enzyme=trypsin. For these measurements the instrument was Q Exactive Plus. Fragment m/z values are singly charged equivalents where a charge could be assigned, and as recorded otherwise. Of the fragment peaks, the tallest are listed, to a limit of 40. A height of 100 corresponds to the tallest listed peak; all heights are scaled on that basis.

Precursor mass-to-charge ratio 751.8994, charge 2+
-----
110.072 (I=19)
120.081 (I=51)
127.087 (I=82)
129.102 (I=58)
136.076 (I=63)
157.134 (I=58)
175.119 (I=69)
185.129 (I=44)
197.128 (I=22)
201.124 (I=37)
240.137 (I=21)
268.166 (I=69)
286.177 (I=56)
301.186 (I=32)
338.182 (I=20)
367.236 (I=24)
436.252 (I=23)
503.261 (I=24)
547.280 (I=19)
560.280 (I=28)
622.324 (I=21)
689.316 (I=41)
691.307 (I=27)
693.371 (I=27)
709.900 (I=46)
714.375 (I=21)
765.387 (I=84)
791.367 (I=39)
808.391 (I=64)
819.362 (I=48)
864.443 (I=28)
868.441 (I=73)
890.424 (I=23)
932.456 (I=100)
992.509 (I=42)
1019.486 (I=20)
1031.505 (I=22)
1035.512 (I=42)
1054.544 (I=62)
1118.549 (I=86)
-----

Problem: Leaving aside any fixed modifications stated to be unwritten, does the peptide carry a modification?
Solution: Yes, it bears oxidation on M9.

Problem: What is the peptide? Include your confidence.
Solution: AITVSVLQM(ox)QDGPK
Certainty: confident
Not ruled out: none in contention

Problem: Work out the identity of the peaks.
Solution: 932.456 = y8, 1118.549 = y10, 268.166 = b3-H2O, 1054.544 = y10-CH4SO, 129.102 = y1-H2O, 157.134 = a2, 286.177 = b3, 819.362 = y7, 185.129 = b2, 301.186 = y3, 691.307 = y6, 367.236 = b4-H2O, 1031.505 = y9

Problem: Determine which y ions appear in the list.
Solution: y3, y6, y7, y8, y9 and y10.